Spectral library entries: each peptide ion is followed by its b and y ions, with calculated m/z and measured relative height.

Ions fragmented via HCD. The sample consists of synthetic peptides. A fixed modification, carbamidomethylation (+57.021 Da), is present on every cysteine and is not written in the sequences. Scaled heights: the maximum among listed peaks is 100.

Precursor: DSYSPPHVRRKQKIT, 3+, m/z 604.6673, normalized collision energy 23
  120.07,4 "y1"
  203.07,17 "b2"
  233.15,4 "y2"
  366.13,9 "b3"
  453.16,16 "b4"
  631.89,4 "y10++"
  680.42,90 "y11++"
  723.94,100 "y12++"
  790.43,9 "b13++"
  805.47,64 "y13++"
  848.98,3 "y14++"

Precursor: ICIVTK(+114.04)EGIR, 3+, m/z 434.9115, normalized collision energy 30
  175.12,32 "y1"
  274.12,100 "b2"
  288.20,11 "y2"
  345.22,75 "y3"
  358.71,8 "y5++"
  387.21,35 "b3"
  409.23,23 "y6++"
  458.76,11 "y7++"
  474.27,95 "y4"
  486.27,11 "b4"
  515.31,5 "y8++"
  595.32,10 "y9++"
  716.40,28 "y5"
  817.45,79 "y6"
  916.52,64 "y7"

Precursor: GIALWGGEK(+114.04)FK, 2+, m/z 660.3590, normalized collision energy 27
  147.11,3 "y1"
  171.11,12 "b2"
  242.15,59 "b3"
  294.18,4 "y2"
  355.23,22 "b4"
  483.25,16 "y7++"
  536.32,4 "y3"
  539.79,8 "y8++"
  541.31,14 "b5"
  575.31,12 "y9++"
  598.33,2 "b6"
  665.36,2 "y4"
  722.38,14 "y5"
  779.40,92 "y6"
  965.48,100 "y7"
  1078.57,15 "y8"
  1149.61,14 "y9"
  1173.61,3 "b10"

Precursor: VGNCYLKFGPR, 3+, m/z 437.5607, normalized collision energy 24
  157.10,3 "b2"
  302.68,1 "y5++"
  329.19,4 "y3"
  476.26,7 "y4"
  520.77,6 "y8++"
  577.79,16 "y9++"
  604.36,4 "y5"
  606.30,100 "y10++"
  717.44,3 "y6"
  880.50,3 "y7"